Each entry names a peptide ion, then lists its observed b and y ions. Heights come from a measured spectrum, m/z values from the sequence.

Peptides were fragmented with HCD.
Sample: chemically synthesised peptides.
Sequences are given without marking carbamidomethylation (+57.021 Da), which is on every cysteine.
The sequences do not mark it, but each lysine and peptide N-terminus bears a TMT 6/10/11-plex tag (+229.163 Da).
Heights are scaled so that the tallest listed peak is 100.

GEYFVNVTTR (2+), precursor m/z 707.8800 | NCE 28
175.119|100 = y1
276.167|17 = y2
287.192|24 = b1
377.214|20 = y3
416.234|87 = b2
579.298|33 = b3
590.326|22 = y5
689.394|22 = y6
726.366|90 = b4
825.434|76 = b5
836.462|30 = y7
939.477|88 = b6
999.526|77 = y8
1038.546|74 = b7
1128.568|18 = y9
1139.593|37 = b8
1240.641|42 = b9

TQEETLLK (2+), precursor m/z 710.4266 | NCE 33
331.218|46 = b1
376.276|100 = y1
459.276|23 = b2
489.360|45 = y2
588.319|36 = b3
602.444|25 = y3
703.492|50 = y4
717.362|44 = b4
818.409|39 = b5
832.534|31 = y5
931.493|61 = b6
961.577|28 = y6
1044.578|46 = b7
1089.635|27 = y7

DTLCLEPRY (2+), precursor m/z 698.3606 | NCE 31
345.197|13 = b1
435.235|100 = y3
446.245|7 = b2
559.329|11 = b3
564.278|2 = y4
607.824|15 = b8++
677.362|5 = y5
719.360|24 = b4
832.444|22 = b5
837.392|5 = y6
950.476|5 = y7
961.486|92 = b6
1051.524|16 = y8

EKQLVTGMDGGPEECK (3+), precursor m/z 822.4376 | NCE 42
268.657|2 = y2++
358.739|21 = b2++
359.213|17 = b1
376.276|40 = y1
422.768|100 = b3++
446.226|5 = y5++
479.310|79 = b4++
528.845|34 = b5++
536.306|49 = y2
579.368|18 = b6++
607.879|19 = b7++
665.349|26 = y3
673.399|2 = b8++
716.471|9 = b2
730.913|11 = b9++
759.424|4 = b10++
787.934|5 = b11++
794.392|10 = y4
844.529|18 = b3
891.444|11 = y5
948.466|6 = y6
957.613|12 = b4
1005.487|16 = y7
1056.682|7 = b5
1120.514|5 = y8
1157.729|2 = b6
1214.751|2 = b7
1308.576|2 = y10
1409.624|2 = y11
1460.818|1 = b9

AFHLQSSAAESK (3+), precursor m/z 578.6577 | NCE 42
293.171|77 = b3++
301.207|34 = b1
349.713|16 = b4++
376.276|32 = y1
413.742|30 = b5++
448.276|100 = b2
457.258|5 = b6++
463.308|58 = y2
500.774|3 = b7++
518.777|2 = y8++
536.293|2 = b8++
585.335|97 = b3
592.350|29 = y3
663.387|28 = y4
698.419|19 = b4
734.425|13 = y5
821.457|10 = y6
826.477|2 = b5
908.489|12 = y7
1036.547|2 = y8

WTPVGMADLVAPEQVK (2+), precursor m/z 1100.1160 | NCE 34
376.276|46 = y1
416.250|54 = b1
475.344|16 = y2
517.297|81 = b2
603.403|19 = y3
713.418|19 = b4
770.440|11 = b5
829.498|100 = y5
900.535|62 = y6
972.517|8 = b7
999.604|16 = y7
1087.544|35 = b8
1112.688|22 = y8
1200.628|16 = b9
1227.715|8 = y9
1298.752|11 = y10
1299.697|30 = b10
1370.734|27 = b11
1429.792|3 = y11
1486.814|8 = y12
1682.935|16 = y14
1783.983|5 = y15